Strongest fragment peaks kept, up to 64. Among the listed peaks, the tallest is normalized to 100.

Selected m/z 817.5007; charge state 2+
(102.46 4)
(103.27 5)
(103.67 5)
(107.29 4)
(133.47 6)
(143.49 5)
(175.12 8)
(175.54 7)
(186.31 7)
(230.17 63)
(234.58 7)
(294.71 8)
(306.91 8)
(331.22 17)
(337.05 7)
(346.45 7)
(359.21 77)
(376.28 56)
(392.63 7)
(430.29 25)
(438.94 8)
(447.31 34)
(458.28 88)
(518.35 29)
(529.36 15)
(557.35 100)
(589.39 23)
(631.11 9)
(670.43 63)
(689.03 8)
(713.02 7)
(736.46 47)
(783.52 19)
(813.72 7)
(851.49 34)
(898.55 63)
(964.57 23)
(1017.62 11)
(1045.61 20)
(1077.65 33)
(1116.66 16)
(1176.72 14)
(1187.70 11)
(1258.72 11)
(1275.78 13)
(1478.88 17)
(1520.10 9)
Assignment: [TMT6plex]-EVVLLDFAAAK[TMT6plex]
Estimated probability: 0.99
Could also be: none close
Mods: a TMT 6/10/11-plex tag on the N-terminus and a TMT 6/10/11-plex tag on K11; Molecular formula: C71[13C]8H130N14[15N]2O20; Theoretical neutral mass: 1632.9856 Da; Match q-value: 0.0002
Ions assigned: intact tag (230.17); a1+ (331.22); b1+ (359.21); y1+ (376.28); a2+ (430.29); y2+ (447.31); b2+ (458.28); y3+ (518.35); a3+ (529.36); b3+ (557.35); y4+ (589.39); b4+ (670.43); y5+ (736.46); b5+ (783.52); y6+ (851.49); b6+ (898.55); y7+ (964.57); a7+ (1017.62); b7+ (1045.61); y8+ (1077.65); b8+ (1116.66); y9+ (1176.72); b9+ (1187.70); b10+ (1258.72); y10+ (1275.78)

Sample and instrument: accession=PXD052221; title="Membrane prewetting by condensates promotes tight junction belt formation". The sample was prepared from Canis lupus familiaris. Protease used: trypsin. Data acquired on Orbitrap Fusion Lumos.